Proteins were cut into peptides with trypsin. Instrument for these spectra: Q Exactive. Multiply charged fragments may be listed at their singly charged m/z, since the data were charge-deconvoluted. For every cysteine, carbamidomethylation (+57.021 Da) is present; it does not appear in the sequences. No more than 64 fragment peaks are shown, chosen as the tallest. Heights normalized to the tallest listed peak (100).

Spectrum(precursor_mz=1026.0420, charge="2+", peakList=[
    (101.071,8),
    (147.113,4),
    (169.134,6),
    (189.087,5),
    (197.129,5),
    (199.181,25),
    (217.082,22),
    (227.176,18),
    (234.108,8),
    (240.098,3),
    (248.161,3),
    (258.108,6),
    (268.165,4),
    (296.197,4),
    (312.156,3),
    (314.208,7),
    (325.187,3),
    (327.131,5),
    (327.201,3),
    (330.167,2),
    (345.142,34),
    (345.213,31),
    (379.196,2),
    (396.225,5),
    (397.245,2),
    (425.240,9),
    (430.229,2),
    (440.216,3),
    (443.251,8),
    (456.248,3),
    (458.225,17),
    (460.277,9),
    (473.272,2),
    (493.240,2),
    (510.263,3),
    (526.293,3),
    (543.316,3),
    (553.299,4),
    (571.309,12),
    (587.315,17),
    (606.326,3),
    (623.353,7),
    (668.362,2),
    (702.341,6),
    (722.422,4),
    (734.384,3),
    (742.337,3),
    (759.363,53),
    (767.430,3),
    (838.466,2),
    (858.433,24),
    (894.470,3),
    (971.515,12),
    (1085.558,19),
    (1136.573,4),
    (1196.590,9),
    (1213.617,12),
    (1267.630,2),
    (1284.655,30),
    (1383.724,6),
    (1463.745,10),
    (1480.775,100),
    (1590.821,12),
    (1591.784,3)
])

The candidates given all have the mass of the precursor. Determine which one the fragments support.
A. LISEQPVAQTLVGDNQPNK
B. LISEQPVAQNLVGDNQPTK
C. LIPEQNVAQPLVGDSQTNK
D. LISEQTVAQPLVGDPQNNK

Pick B, LISEQPVAQNLVGDNQPTK. Matching b and y ions: 13 for A, 21 for B, 2 for C and 6 for D.

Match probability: 0.99
Fragment assignments: {"101.071": "imm(Q)", "147.113": "y_1", "169.134": "internal PV-CO", "189.087": "internal SE-CO", "197.129": "internal PV", "199.181": "a_2", "217.082": "internal SE", "227.176": "b_2", "240.098": "internal EQ-H2O", "248.161": "y_2", "258.108": "internal EQ", "268.165": "internal PVA", "296.197": "b_3-H2O", "312.156": "internal ISE-H2O", "314.208": "b_3", "325.187": "internal QPV", "327.131": "internal SEQ-H2O", "327.201": "y_3-H2O", "330.167": "internal ISE", "345.142": "internal SEQ", "345.213": "y_3", "396.225": "internal QPVA", "425.240": "b_4-H2O", "443.251": "b_4", "456.248": "y_4-NH3", "458.225": "internal ISEQ", "473.272": "y_4", "543.316": "a_5", "553.299": "b_5-H2O", "571.309": "b_5", "587.315": "y_5", "623.353": "internal PVAQNL", "668.362": "b_6", "702.341": "y_6", "742.337": "y_7-NH3", "759.363": "y_7", "767.430": "b_7", "838.466": "b_8", "858.433": "y_8", "971.515": "y_9", "1085.558": "y_10", "1196.590": "y_11-NH3", "1213.617": "y_11", "1267.630": "y_12-NH3", "1284.655": "y_12", "1383.724": "y_13", "1463.745": "y_14-NH3", "1480.775": "y_14", "1590.821": "y_15-H2O"}